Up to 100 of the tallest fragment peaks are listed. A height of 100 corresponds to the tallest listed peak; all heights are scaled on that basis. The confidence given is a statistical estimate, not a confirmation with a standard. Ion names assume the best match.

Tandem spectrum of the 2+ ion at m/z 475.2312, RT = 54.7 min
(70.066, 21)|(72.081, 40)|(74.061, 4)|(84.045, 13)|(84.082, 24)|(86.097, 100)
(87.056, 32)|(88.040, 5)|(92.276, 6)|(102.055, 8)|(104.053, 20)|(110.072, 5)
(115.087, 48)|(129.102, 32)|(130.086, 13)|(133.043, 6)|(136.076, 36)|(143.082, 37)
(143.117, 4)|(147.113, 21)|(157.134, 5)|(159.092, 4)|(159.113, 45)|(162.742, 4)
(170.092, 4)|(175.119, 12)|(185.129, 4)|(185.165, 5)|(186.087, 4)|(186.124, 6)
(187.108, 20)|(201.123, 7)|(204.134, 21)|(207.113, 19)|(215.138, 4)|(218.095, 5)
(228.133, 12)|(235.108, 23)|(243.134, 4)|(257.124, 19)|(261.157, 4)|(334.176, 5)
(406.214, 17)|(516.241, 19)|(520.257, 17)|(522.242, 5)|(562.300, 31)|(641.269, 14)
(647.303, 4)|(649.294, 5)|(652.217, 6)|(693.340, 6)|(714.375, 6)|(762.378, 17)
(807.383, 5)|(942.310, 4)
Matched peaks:
mz,ion
115.087,a2
72.081,imm V
143.082,b2
129.102,y1-H2O
87.056,imm N
562.300,y6
84.082,imm K-NH3
147.113,y1
204.134,y2
187.108,y2-NH3
104.053,imm M
257.124,b3
406.214,y4
130.086,y1-NH3
228.133,int(GVA)
693.340,y7
186.124,y2-H2O
807.383,y8
Candidate sequences:
#1 AANMGVAMGK	near certain, 99%
Molecular formula: C38H68N12O12S2; Precursor mass error: -4.5 ppm; Matched intensity: 47%; Bond coverage: 6 of 9; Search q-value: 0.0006; Observed mass: 948.448 Da

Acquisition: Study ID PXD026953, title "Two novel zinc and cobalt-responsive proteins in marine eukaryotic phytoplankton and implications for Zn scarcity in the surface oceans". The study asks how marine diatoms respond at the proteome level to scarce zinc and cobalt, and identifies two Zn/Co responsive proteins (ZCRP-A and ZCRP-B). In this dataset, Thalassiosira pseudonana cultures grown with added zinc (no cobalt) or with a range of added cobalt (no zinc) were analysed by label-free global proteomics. Proteins were digested with trypsin. Instrument = Q Exactive.